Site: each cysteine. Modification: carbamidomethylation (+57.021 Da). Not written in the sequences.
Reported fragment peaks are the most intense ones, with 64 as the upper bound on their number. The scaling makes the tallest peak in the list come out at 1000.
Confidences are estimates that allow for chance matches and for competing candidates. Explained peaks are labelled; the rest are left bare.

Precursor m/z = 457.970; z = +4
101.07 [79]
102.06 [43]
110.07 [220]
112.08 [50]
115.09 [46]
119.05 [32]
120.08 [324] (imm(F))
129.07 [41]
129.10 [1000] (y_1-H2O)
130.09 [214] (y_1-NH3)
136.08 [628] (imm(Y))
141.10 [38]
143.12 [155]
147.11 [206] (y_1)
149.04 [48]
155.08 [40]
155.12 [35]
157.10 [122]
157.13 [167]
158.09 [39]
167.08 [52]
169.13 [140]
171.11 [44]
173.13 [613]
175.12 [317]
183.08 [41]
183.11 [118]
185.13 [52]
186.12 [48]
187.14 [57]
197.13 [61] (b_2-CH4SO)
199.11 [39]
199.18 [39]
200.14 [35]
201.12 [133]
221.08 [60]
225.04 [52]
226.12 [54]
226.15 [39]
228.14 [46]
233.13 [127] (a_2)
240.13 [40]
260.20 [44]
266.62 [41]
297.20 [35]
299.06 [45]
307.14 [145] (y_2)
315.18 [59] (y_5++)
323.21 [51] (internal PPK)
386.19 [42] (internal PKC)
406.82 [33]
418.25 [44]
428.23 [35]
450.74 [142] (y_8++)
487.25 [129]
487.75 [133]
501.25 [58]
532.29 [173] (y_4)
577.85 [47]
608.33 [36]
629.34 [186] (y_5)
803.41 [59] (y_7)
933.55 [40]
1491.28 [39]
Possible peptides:
* M(+15.99)LFKDDYPSSPPKCK [fairly confident]
PTMs: oxidation on M1 | Formula: C81H125N19O25S2 | Calculated monoisotopic mass: 1827.8535 Da | Intensity explained: 46% | Cleavages seen: 6 of 14 | Species: Homo sapiens | Neutral mass: 1827.851 Da

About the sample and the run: The sample was taken from Homo sapiens. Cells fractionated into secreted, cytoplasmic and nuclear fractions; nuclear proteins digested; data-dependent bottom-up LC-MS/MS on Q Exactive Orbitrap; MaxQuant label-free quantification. Conditions of this sample: material: primary fibroblasts; treatment: untreated control; extract: nuclear protein fraction; method: LC-MS/MS Q Exactive, data-dependent, label-free. Proteins were subjected to digestion with trypsin. Fragmentation was done with HCD.